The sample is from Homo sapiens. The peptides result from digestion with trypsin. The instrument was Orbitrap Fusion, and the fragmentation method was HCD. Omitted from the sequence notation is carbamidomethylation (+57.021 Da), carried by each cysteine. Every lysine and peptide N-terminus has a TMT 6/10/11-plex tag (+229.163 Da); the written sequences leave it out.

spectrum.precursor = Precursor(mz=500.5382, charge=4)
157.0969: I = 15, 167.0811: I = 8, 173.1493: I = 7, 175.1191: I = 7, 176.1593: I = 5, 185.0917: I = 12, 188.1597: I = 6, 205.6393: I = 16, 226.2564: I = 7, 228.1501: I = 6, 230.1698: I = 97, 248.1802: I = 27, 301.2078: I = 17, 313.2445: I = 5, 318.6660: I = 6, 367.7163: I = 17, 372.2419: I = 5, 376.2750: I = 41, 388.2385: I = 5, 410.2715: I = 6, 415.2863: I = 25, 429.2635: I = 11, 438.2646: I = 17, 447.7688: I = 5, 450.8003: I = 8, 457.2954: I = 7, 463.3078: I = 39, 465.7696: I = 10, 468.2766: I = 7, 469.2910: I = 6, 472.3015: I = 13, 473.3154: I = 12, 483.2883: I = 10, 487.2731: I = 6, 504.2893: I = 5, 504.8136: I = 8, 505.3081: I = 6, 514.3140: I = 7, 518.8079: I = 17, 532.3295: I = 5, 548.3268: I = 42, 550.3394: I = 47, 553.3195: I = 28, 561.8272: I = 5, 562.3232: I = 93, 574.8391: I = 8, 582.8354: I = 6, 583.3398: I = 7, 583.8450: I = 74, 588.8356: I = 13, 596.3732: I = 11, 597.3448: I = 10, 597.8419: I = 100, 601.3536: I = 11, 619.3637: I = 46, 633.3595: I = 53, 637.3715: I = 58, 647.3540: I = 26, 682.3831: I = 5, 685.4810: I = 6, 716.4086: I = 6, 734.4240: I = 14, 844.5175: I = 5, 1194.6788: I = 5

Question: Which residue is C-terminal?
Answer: K (lysine).

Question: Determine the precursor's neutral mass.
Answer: 1998.124 Da. Working: subtract the proton mass 1.00728 from the m/z, then multiply by 4.

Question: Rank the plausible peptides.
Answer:
1) VQRPPSAASAAPSSSK (0.99)

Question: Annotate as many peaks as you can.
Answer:
y1: 376.2750
y2: 463.3078
y3: 550.3394
y4: 637.3715
y5: 734.4240
y5^2: 367.7163
b2: 457.2954
b6^2: 447.7688
b7^2: 483.2883
b8^2: 518.8079
b9^2: 562.3232
b10: 1194.6788
b10^2: 597.8419
b11^2: 633.3595
y3-H2O: 532.3295
y4-H2O: 619.3637
y5-H2O: 716.4086
b3-NH3: 596.3732
b9-H2O^2: 553.3195
b10-H2O^2: 588.8356
PS-CO internal: 157.0969
PS-H2O internal: 167.0811
PS internal: 185.0917
cleaved tag: 230.1698